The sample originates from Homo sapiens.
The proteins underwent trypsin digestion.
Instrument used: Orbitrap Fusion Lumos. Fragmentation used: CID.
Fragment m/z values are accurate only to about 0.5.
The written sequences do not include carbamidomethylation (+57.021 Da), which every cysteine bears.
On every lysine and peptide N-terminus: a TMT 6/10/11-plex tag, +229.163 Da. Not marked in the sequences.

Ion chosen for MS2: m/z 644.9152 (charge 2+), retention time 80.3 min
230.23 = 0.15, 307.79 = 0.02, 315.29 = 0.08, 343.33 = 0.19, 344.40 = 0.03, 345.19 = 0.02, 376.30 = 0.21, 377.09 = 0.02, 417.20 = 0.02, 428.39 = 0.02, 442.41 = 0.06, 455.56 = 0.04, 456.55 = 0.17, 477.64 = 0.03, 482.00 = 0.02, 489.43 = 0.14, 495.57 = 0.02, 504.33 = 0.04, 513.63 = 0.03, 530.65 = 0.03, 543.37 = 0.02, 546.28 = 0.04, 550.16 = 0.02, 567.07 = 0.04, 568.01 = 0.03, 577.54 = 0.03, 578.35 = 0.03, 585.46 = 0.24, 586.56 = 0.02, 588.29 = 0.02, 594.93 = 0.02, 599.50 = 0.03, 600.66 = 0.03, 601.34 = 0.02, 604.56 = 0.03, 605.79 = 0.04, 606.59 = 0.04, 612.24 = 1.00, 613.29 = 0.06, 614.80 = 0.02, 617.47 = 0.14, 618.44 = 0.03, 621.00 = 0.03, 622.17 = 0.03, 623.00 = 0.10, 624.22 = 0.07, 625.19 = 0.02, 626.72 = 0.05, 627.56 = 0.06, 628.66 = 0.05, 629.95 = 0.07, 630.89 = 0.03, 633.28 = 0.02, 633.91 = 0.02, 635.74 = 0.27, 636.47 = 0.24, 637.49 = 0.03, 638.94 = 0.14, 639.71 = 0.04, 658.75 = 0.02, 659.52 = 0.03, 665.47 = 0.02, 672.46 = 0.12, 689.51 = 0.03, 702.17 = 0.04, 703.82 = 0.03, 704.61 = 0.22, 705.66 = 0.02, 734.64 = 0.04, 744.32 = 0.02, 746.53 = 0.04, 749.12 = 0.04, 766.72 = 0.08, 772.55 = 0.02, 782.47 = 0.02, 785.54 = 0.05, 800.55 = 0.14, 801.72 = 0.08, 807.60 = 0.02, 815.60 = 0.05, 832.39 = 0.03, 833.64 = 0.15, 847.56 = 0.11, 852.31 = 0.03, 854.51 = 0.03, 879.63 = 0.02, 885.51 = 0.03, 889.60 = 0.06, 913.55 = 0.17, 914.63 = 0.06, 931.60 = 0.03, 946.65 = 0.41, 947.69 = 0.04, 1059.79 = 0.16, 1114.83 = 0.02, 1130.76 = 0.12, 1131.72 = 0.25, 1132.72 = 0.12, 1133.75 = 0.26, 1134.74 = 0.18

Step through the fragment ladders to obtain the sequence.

The precursor m/z of 644.9152 at charge 2+ translates to a neutral mass of 1287.816 Da.

Starting from water plus a proton (19.018), the y series reads from the C-terminus:
y1 376.30: +357.28 = K(+229.16)
y2 489.43: +113.13 = L/I
y3 617.47: +128.04 = Q
y4 704.61: +87.14 = S
y5 833.64: +129.03 = E
y6 946.65: +113.01 = L/I
From the last y ion to the intact peptide (MH+): 342.17 = L/I with the terminal +229.16

Reading from the N-terminal end, the b series starts at a proton (1.007):
b1 343.33: +342.32 = L/I with the terminal +229.16
b2 456.55: +113.22 = L/I
b3 585.46: +128.91 = E
b4 672.46: +87.00 = S
b5 800.55: +128.09 = Q
b6 913.55: +113.00 = L/I
Spacing between the final b ion and MH+ minus water: 357.26 = K(+229.16)

Match = LLESQIK, mass (calc.) = 1287.817 Da. The masses do not tell L from I, so that choice is not read from the ladders.

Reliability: 0.95
Labelled peaks: 946.65 is y6 | 585.46 is b3 | 704.61 is y4 | 376.30 is y1 | 343.33 is b1 | 456.55 is b2 | 913.55 is b6 | 833.64 is y5 | 800.55 is b5 | 617.47 is y3 | 489.43 is y2 | 672.46 is b4 | 315.29 is a1 | 801.72 is b5 isotope | 914.63 is b6 isotope | 815.60 is y5-H2O | 947.69 is y6 isotope | 599.50 is y3-H2O | 618.44 is y3 isotope | 705.66 is y4 isotope | 586.56 is b3 isotope | 772.55 is a5 | 782.47 is b5-H2O | 428.39 is a2